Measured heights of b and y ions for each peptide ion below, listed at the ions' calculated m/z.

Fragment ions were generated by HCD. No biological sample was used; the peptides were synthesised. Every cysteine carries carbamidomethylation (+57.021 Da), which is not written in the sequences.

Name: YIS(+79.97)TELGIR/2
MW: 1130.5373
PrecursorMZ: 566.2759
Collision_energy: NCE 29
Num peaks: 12
175.119 25 y1+
277.155 32 b2+
288.203 17 y2+
294.179 2 y5++
345.224 25 y3+
444.153 9 b3+
458.309 34 y4+
484.744 6 y8++
587.351 28 y5+
688.399 41 y6+
855.397 100 y7+
968.481 4 y8+

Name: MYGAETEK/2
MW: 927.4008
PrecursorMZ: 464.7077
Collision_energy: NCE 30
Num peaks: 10
147.113 7 y1+
276.155 5 y2+
295.111 6 b2+
352.133 3 b3+
377.203 14 y3+
399.187 3 y7++
506.246 5 y4+
577.283 7 y5+
634.304 100 y6+
797.368 65 y7+

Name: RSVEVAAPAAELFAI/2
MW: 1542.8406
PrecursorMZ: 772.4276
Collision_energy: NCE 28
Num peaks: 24
132.102 3 y1+
203.139 9 y2+
350.207 8 y3+
357.201 2 b7++
405.727 5 b8++
441.246 15 b9++
463.292 2 y4+
472.251 3 b4+
476.764 37 b10++
541.285 100 b11++
571.320 6 b5+
592.334 1 y5+
597.828 54 b12++
642.357 10 b6+
671.362 17 b13++
706.880 4 b14++
713.394 54 b7+
831.461 7 y8+
881.484 9 b9+
902.498 1 y9+
952.521 11 b10+
1081.564 55 b11+
1194.648 32 b12+
1341.716 5 b13+

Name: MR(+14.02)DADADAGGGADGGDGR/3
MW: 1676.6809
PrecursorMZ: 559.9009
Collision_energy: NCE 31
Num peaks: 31
175.119 1 y1+
232.140 35 y2+
288.622 8 y6++
324.141 5 y7++
337.650 5 b6++
347.167 7 y3+
352.652 1 y8++
381.162 5 y9++
395.163 14 b7++
404.189 12 y4+
409.673 6 y10++
417.191 2 b3+
430.682 10 b8++
445.192 2 y11++
459.193 14 b9++
461.210 73 y5+
487.703 7 b10++
516.214 12 b11++
576.237 100 y6+
603.255 24 b5+
647.274 27 y7+
674.293 17 b6+
704.296 29 y8+
761.317 27 y9+
789.320 88 b7+
818.339 41 y10+
860.357 25 b8+
889.376 6 y11+
917.378 22 b9+
974.400 9 b10+
1031.421 16 b11+

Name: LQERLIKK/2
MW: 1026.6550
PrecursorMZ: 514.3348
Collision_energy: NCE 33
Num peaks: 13
147.113 57 y1+
242.150 11 b2+
275.208 26 y2+
388.292 2 y3+
441.282 4 b7++
457.793 15 y7++
527.294 15 b4+
640.378 35 b5+
657.477 7 y5+
753.462 63 b6+
786.520 26 y6+
881.557 100 b7+
914.578 15 y7+

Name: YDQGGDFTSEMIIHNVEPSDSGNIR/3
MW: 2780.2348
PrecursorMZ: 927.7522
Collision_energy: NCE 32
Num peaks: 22
175.119 16 y1+
279.098 24 b2+
407.156 10 b3+
423.209 7 y8++
546.299 55 y5+
661.326 8 y6+
662.816 27 y12++
841.420 14 y15++
845.411 100 y8+
884.342 6 b8+
949.457 24 y17++
974.454 47 y9+
999.981 22 y18++
1073.522 48 y10+
1131.029 11 y20++
1159.540 8 y21++
1187.565 51 y11+
1188.050 32 y22++
1247.527 8 b23++
1324.624 66 y12+
1437.708 24 y13+
1550.792 10 y14+

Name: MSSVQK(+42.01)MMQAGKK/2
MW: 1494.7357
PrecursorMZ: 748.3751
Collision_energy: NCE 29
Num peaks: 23
147.113 18 y1+
219.080 19 b2+
275.208 4 y2+
306.112 21 b3+
332.229 29 y3+
403.266 30 y4+
405.180 12 b4+
531.325 17 y5+
533.239 5 b5+
546.289 37 y9++
595.823 29 y10++
639.339 84 y11++
662.365 51 y6+
682.855 63 y12++
703.344 18 b6+
793.406 98 y7+
834.385 12 b7+
963.511 100 y8+
1091.570 90 y9+
1164.521 4 b10+
1190.638 17 y10+
1277.670 20 y11+
1364.703 12 y12+

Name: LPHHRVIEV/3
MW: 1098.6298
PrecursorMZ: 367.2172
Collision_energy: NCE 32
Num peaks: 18
118.086 61 y1+
211.144 12 b2+
243.135 5 b4++
247.129 5 y2+
308.195 61 y5++
321.185 39 b5++
348.203 15 b3+
370.719 97 b6++
376.724 6 y6++
427.261 16 b7++
445.254 39 y7++
491.783 4 b8++
493.780 12 y8++
615.382 27 y5+
641.363 7 b5+
740.431 19 b6+
752.441 100 y6+
889.500 16 y7+

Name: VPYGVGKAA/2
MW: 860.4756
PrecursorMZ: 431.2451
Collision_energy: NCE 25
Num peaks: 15
161.092 4 y2+
197.128 10 b2+
333.184 3 y7++
346.208 4 y4+
360.192 2 b3+
381.711 100 y8++
386.721 3 b8++
417.213 2 b4+
445.277 2 y5+
502.298 16 y6+
516.282 2 b5+
573.303 1 b6+
665.362 24 y7+
701.398 3 b7+
762.414 12 y8+

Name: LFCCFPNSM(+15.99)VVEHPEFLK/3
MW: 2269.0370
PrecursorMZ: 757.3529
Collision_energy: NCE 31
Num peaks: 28
147.113 18 y1+
260.197 11 y2+
261.160 36 b2+
385.713 3 y6++
407.265 14 y3+
421.190 28 b3+
499.769 3 y8++
536.308 3 y4+
581.221 6 b4+
622.821 3 y10++
633.361 61 y5+
666.337 7 y11++
723.358 8 y12++
728.289 3 b5+
770.420 26 y6+
771.885 100 y13++
845.419 32 y14++
899.462 24 y7+
925.434 11 y15++
998.531 25 y8+
1005.450 9 y16++
1005.931 12 b16++
1078.984 1 y17++
1097.599 14 y9+
1244.634 4 y10+
1331.666 5 y11+
1445.709 2 y12+
1542.762 9 y13+

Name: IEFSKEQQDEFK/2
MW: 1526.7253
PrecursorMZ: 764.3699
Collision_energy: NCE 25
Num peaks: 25
147.113 10 y1+
243.134 38 b2+
294.181 29 y2+
390.202 10 b3+
423.224 12 y3+
477.234 6 b4+
526.256 6 y8++
538.251 8 y4+
569.772 11 y9++
605.329 6 b5+
617.783 4 b10++
643.307 100 y10++
666.309 7 y5+
707.828 35 y11++
734.372 9 b6+
794.368 14 y6+
862.430 4 b7+
923.411 33 y7+
990.489 4 b8+
1051.505 12 y8+
1105.516 11 b9+
1138.537 19 y9+
1234.559 14 b10+
1285.606 19 y10+
1381.627 6 b11+

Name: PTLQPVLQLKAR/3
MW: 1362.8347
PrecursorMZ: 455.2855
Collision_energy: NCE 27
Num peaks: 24
175.119 3 y1+
199.108 25 b2+
244.171 3 y4++
246.156 7 y2+
308.200 4 y5++
312.192 5 b3+
364.742 14 y6++
374.251 17 y3+
414.277 3 y7++
440.250 36 b4+
462.803 100 y8++
487.335 28 y4+
526.832 10 y9++
537.303 7 b5+
583.374 23 y10++
615.394 30 y5+
633.898 27 y11++
636.372 14 b6+
728.478 34 y6+
749.456 6 b7+
827.546 4 y7+
877.514 2 b8+
924.599 55 y8+
1052.657 3 y9+

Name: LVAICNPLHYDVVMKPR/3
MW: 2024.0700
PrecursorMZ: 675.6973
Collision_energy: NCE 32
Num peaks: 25
175.119 4 y1+
213.160 46 b2+
272.172 14 y2+
284.197 25 b3+
315.691 1 y5++
365.226 2 y6++
397.281 2 b4+
400.267 6 y3+
531.307 11 y4+
572.800 14 y9++
629.342 2 y10++
630.376 8 y5+
677.869 34 y11++
729.444 11 y6+
734.890 17 y12++
814.905 52 y13++
844.471 12 y7+
871.447 25 y14++
906.966 100 y15++
956.500 9 y16++
1007.534 22 y8+
1144.593 19 y9+
1257.677 3 y10+
1354.730 11 y11+
1468.773 2 y12+

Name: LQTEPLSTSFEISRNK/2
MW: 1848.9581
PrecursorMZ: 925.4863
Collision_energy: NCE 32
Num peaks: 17
242.150 36 b2+
343.198 14 b3+
472.240 3 b4+
504.289 8 y4+
584.801 3 y10++
617.373 3 y5+
689.870 29 y12++
746.416 6 y6+
804.915 8 y14++
893.484 8 y7+
980.516 16 y8+
1081.564 14 y9+
1168.596 26 y10+
1281.680 9 y11+
1378.733 100 y12+
1507.775 12 y13+
1608.823 22 y14+